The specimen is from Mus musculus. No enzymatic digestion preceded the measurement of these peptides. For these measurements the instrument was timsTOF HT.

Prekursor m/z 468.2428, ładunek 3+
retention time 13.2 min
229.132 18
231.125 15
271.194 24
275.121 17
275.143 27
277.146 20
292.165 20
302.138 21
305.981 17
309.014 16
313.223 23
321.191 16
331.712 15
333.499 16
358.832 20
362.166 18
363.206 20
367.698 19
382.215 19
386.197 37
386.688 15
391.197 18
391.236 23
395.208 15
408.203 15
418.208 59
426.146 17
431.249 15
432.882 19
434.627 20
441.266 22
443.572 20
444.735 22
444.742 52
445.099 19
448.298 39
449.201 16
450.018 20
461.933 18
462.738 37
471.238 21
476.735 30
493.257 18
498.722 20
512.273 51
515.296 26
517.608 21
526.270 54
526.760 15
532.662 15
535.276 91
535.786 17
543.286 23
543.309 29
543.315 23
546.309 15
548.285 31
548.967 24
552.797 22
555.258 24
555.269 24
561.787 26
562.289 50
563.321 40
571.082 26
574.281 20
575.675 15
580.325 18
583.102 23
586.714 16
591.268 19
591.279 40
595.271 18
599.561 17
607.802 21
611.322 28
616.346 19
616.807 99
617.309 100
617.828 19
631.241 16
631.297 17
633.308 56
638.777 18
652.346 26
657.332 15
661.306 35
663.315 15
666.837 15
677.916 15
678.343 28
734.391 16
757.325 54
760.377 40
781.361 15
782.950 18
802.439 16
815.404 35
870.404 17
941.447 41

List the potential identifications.
* AVYKALSDHHVY | 99%

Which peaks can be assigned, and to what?
313.223 = int KAL, 391.236 = int VYK, 418.208 = y3+, 493.257 = b9++, 515.296 = b5-H2O+, 526.270 = y9-H2O++, 526.760 = y9-NH3++, 535.276 = y9++, 555.269 = y4+, 561.787 = b10++, 607.802 = y10-H2O++, 611.322 = b11++, 616.807 = y10++, 617.309 = y10++ isotope, 657.332 = y11-H2O++, 757.325 = y6+, 870.404 = y7+, 941.447 = y8+

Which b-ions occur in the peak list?
b9, b10 and b11.

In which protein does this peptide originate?
Fructose-bisphosphate aldolase C (Aldoc, P05063), residues 212 to 223; number of other genes with the same peptide: 3.

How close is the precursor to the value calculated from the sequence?
The computed m/z is 468.2420; the error is therefore +1.8 ppm.